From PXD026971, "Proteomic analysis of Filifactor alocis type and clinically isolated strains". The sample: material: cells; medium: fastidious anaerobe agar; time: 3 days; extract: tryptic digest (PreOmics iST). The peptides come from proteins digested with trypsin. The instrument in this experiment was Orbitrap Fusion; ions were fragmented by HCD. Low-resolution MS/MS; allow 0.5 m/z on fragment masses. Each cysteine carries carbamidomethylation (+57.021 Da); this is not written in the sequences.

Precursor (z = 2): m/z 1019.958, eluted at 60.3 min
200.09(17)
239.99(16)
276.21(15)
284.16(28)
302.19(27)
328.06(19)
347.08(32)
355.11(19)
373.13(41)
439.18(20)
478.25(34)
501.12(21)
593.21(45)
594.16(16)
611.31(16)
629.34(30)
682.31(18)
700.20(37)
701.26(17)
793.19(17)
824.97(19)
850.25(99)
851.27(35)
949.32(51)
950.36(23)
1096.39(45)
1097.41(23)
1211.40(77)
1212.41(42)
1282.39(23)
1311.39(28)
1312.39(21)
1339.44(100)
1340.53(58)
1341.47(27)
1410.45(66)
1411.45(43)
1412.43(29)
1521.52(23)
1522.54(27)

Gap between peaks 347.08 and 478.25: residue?
Gap of 131.17 observed, consistent with residue mass 131.04 for methionine (M).

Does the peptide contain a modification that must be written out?
Nope.

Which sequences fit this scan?
ATEAQQAGADFVGAEDMAEK
Confidence in the match: high, 99%

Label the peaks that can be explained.
276.21	y(2)
284.16	b(3)-H2O
302.19	b(3)
347.08	y(3)
355.11	b(4)-H2O
373.13	b(4)
478.25	y(4)
501.12	b(5)
593.21	y(5)
594.16	y(5) iso1
611.31	b(6)-H2O
629.34	b(6)
682.31	b(7)-H2O
700.20	b(7)
701.26	b(7) iso1
793.19	y(7)
824.97	y(16)-H2O 2+
850.25	y(8)
851.27	y(8) iso1
949.32	y(9)
950.36	y(9) iso1
1096.39	y(10)
1097.41	y(10) iso1
1211.40	y(11)
1212.41	y(11) iso1
1282.39	y(12)
1339.44	y(13)
1340.53	y(13) iso1
1410.45	y(14)
1411.45	y(14) iso1
1521.52	y(15)-NH3
1522.54	y(15)-NH3 iso1

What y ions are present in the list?
y2, y3, y4, y5, y7, y8, y9, y10, y11, y12, y13 and y14.

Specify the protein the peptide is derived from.
Large ribosomal subunit protein uL1 (rplA, D6GQ79), residues 84 to 103.

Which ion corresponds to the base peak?
The ion y(13) accounts for m/z 1339.44: the last 13 residues (GADFVGAEDMAEK), charge 1+.